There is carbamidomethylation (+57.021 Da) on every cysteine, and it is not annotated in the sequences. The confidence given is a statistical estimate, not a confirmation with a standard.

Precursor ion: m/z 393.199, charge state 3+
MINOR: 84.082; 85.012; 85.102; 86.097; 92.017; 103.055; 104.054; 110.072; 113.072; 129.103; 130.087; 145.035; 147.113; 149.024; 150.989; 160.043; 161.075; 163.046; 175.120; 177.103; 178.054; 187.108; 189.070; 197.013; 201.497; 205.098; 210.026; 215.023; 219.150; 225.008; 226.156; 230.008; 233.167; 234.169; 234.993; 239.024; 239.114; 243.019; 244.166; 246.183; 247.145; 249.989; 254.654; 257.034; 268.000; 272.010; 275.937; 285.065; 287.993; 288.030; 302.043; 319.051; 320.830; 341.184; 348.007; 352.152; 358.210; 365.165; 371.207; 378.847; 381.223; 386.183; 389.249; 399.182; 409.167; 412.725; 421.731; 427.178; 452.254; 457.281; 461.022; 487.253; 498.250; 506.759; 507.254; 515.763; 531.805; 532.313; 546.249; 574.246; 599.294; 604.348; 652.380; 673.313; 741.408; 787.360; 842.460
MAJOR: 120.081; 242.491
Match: FGMTHFVNPK (confidence 99%)
Mods: none
Molecular formula: C55H80N14O13S
Monoisotopic mass: 1176.5750 Da
Share of listed intensity explained: 61%
Backbone bonds with an ion: 9 of 9
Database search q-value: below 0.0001
Order not shown by the fragments: none
Peak annotations:
immonium F	120.081
y2	244.166
y9²⁺	515.763
y1	147.113
y6²⁺	371.207
y5	604.348
immonium H	110.072
y7²⁺	421.731
y1-H2O	129.103
immonium K-NH3	84.082
y6	741.408
int. FV-CO	219.150
int. GM-CO	161.075
y3	358.210
y2-H2O	226.156
y1-NH3	130.087
int. TH	239.114
int. GMTH	427.178
int. GM	189.070
y4	457.281
y7	842.460
b5	574.246
y9-H2O²⁺	506.759
int. FV	247.145
a2	177.103
immonium M	104.054
b2	205.098
int. HFVN	498.250
y7-H2O²⁺	412.725
y9-NH3²⁺	507.254
y8²⁺	487.253
y3-NH3	341.184
a5	546.249
int. THF	386.183

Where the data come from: Proteins were digested with trypsin. Mass spectrometer used: Q Exactive.